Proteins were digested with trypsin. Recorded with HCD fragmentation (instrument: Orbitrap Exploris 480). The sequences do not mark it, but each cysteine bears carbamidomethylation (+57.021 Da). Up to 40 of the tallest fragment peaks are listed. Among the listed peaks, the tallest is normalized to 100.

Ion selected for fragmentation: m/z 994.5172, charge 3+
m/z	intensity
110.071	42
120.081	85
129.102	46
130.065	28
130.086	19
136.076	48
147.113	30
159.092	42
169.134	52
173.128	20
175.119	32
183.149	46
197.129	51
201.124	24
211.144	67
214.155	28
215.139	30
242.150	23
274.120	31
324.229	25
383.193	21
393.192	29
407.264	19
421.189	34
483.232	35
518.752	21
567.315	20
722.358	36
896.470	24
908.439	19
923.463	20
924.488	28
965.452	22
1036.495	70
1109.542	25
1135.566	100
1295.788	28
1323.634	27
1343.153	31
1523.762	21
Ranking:
  HQNLTQWGAVPLLTVDVWEHAYYLK (probable)
Modifications: none
Chemical formula: C141H205N35O37
Intensity explained: 67%
Cleavages seen: 10 of 24
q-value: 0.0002
Neutral mass: 2980.530 Da
Order not shown by the fragments: H1-Q6, P11-L13, T14-V15, D16-V17, E19-L24
Ions assigned: {"110.071": "Imm-H", "129.102": "y_1-H2O", "130.086": "y_1-NH3", "136.076": "Imm-Y", "147.113": "y_1", "159.092": "Imm-W", "169.134": "internal-VP-CO", "173.128": "internal-TV-CO", "183.149": "internal-PL-CO", "197.129": "internal-VP", "201.124": "internal-TV", "211.144": "internal-PL", "215.139": "internal-LT", "324.229": "internal-PLL", "483.232": "b_8²⁺", "518.752": "b_9²⁺", "722.358": "b_6", "908.439": "b_7", "923.463": "y_7", "965.452": "b_8", "1036.495": "b_9", "1109.542": "y_8", "1135.566": "b_10", "1323.634": "y_10", "1523.762": "y_12"}